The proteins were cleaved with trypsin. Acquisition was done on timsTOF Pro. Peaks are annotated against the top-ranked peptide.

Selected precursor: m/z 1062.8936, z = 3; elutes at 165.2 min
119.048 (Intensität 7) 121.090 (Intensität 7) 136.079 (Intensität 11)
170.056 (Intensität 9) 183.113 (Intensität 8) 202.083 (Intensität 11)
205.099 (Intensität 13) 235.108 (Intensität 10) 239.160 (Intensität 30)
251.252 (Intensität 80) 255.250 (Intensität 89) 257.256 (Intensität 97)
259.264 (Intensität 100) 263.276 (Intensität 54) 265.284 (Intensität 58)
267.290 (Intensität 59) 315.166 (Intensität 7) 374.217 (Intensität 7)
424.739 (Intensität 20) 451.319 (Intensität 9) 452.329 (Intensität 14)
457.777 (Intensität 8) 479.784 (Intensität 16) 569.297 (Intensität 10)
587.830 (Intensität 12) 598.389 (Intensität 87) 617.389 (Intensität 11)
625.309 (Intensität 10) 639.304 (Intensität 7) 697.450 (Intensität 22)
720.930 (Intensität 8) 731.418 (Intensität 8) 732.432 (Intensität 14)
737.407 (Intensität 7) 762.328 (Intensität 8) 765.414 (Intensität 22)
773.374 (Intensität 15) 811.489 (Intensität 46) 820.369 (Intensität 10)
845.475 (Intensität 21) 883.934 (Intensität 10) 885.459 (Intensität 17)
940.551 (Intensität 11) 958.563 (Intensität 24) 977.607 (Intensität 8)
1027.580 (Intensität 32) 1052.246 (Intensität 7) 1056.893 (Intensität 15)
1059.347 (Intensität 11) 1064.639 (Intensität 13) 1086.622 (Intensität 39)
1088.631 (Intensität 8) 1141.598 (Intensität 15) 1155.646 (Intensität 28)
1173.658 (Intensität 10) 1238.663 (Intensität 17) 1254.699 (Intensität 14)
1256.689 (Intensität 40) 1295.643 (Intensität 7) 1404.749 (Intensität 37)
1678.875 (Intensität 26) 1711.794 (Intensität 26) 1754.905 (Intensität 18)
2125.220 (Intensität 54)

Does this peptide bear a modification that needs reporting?
Yes, it carries a TMTpro tag on the N-terminus and a TMTpro tag on K23.

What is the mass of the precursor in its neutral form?
Applying (m/z − 1.00728) × 3 yields 3185.659 Da.

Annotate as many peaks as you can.
y1 +K(tmtpro): 451.319
y2 +F: 598.389
y3 +V: 697.450
y4 +N: 811.489
y5 +E: 940.551
y6 +S: 1027.580
y7 +N: 1141.598
y8 +I: 1254.699
y12: 1678.875
b3 +(tmtpro)-QAL: 617.389
b5 +NN: 845.475
b6 +L: 958.563
b7 +Q: 1086.622
b8 +S: 1173.658
b8-H2O: 1155.646
b9-H2O: 1256.689
b10-NH3: 1404.749
precursor-H2O+++: 1056.893
int. INS: 315.166

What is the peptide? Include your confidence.
* (tmtpro)-QALNNLQSTFSGFGYINSENVFK(tmtpro) 99%

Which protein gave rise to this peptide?
Replication factor C subunit 2 (Rfc2, A0A9J7JIC1), residues 243 to 265; number of other genes with the same peptide: 1.

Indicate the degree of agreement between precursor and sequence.
Calculated m/z: 1062.8954; error: -1.7 ppm.